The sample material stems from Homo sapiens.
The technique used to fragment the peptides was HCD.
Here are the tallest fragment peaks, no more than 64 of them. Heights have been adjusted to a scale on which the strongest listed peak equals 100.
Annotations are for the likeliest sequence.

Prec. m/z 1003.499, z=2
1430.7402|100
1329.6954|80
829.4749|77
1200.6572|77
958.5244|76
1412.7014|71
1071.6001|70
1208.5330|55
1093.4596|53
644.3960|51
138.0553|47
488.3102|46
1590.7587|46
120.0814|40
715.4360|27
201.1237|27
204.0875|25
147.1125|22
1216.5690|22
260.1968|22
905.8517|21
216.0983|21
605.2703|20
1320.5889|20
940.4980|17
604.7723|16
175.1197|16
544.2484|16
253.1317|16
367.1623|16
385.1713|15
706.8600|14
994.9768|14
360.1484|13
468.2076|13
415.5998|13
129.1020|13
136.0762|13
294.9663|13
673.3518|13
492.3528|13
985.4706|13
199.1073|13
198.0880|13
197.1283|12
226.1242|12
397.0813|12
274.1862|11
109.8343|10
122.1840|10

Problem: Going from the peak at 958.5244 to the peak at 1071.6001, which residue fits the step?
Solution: That is a gap of 113.0757, so it matches leucine or isoleucine (L/I) (residue mass 113.0841).

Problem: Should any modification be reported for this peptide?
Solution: Yes. Mods: carbamidomethylation on C5.

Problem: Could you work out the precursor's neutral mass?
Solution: Using (m/z − 1.00728) × 2, the mass is 2004.983 Da.

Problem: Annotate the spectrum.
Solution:
147.11: y1 +K
260.20: y2 +L
488.31: y4 +EV
644.40: y6 +GV
715.44: y7 +A
829.47: y8 +N
958.52: y9 +E
1071.60: y10 +L
1200.66: y11 +E
1329.70: y12 +E
1430.74: y13 +T
1590.76: y14 +C(+57.02)
201.12: b2 +IS
129.10: y1-H2O
940.50: y9-H2O
1412.70: y13-H2O
706.86: y13-H2O^2
994.98: p-NH3^2
198.09: internal-TN-H2O
216.10: internal-TN

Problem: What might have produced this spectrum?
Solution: ISTNC(+57.02)TEELENAGVEVLK
Confidence: 99%